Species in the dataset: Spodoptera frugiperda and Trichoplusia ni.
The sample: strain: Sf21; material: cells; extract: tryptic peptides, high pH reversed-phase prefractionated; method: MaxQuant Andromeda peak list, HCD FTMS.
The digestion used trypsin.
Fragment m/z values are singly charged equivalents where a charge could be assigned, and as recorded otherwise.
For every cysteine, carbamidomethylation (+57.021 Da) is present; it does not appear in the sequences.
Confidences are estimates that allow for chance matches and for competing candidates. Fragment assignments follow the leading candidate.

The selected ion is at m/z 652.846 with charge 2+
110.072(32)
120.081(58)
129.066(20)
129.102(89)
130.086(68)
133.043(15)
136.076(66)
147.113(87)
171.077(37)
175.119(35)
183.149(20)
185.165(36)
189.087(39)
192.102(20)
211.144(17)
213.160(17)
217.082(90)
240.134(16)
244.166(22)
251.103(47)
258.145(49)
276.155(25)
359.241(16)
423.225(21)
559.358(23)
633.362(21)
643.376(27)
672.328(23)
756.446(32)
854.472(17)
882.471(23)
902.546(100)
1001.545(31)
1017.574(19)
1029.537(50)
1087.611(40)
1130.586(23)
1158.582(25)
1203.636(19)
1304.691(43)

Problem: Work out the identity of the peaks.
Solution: 147.113 -> y1; 276.155 -> y2; 423.225 -> y3; 633.362 -> y5; 902.546 -> y7; 1017.574 -> y8; 1203.636 -> y10; 217.082 -> b2; 672.328 -> b6; 882.471 -> b8; 1029.537 -> b9; 1158.582 -> b10; 129.102 -> y1-H2O; 130.086 -> y1-NH3; 258.145 -> y2-H2O; 189.087 -> a2; 854.472 -> a8; 1001.545 -> a9; 1130.586 -> a10; 1304.691 -> precursor; 183.149 -> PL-CO internal; 211.144 -> PL internal; 120.081 -> Imm-F

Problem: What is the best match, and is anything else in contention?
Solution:
- TDADLRPLFEK (prob. 0.99)

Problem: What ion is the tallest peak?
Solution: The ion observed at m/z 902.546 is y7. It represents the last 7 residues (LRPLFEK), charge 1+.

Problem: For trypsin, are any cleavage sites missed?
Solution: It has none.

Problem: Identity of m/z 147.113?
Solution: At m/z 147.113 the ion is y1, which denotes the last residue (K), charge 1+.

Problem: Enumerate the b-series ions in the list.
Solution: b2, b6, b8, b9 and b10.